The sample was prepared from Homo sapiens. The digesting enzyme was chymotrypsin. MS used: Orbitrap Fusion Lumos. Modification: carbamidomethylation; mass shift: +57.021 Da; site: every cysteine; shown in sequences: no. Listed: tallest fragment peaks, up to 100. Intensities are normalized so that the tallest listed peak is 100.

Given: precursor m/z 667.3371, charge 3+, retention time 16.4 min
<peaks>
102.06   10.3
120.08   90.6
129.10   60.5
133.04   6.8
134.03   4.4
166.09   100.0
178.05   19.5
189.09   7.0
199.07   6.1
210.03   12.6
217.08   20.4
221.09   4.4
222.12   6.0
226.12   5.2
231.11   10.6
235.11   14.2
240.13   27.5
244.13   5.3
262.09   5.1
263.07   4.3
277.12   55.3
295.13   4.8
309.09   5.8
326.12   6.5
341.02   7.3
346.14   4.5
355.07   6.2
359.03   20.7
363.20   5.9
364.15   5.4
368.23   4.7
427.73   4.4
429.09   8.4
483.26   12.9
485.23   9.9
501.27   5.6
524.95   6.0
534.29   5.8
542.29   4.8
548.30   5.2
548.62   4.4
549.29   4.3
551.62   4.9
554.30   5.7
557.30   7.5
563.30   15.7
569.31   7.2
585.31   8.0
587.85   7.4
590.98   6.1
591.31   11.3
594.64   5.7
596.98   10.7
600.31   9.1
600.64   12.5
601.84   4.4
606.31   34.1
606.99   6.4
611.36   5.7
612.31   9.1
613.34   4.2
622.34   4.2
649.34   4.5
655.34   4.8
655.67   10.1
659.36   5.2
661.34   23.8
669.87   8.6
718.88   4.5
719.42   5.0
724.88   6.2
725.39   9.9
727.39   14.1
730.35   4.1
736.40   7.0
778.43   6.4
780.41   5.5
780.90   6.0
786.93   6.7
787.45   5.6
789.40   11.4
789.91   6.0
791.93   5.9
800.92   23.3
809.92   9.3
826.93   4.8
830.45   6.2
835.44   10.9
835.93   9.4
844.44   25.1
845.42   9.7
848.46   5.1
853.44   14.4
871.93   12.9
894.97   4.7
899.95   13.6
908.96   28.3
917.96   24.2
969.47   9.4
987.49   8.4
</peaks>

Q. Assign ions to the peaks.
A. 166.09 y1 +F, 295.13 y2 +E, 871.93 y14(2+), 501.27 b4, 987.49 b8, 622.34 b10(2+) +KK, 736.40 b12(2+) +ID, 809.92 b13(2+) +F, 853.44 b14(2+) +S, 917.96 b15(2+) +E, 277.12 y2-H2O, 364.15 y3-H2O, 240.13 b2-H2O, 368.23 b3-H2O, 483.26 b4-H2O, 611.36 b5-H2O, 725.39 b6-H2O, 363.20 b6-H2O(2+), 427.73 b7-H2O(2+), 969.47 b8-H2O, 485.23 b8-H2O(2+), 549.29 b9-H2O(2+), 613.34 b10-H2O(2+), 669.87 b11-H2O(2+), 727.39 b12-H2O(2+), 800.92 b13-H2O(2+), 844.44 b14-H2O(2+), 908.96 b15-H2O(2+), 102.06 a1, 661.34 precursor-H2O(3+), 189.09 int SE-CO, 199.07 int SE-H2O, 217.08 int SE, 235.11 int FS, 244.13 int KD, 120.08 imm F

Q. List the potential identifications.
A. EKKDKNEDKKIDFSEF
Probability: 0.99

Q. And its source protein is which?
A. Protein S100-A7A (S100A7A, Q86SG5), residues 60 to 75 (shared; other genes: 1).

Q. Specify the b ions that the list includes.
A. b4, b8, b10, b12, b13, b14 and b15.

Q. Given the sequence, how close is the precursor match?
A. Compared with the calculated m/z (667.3372), the error amounts to -0.2 ppm.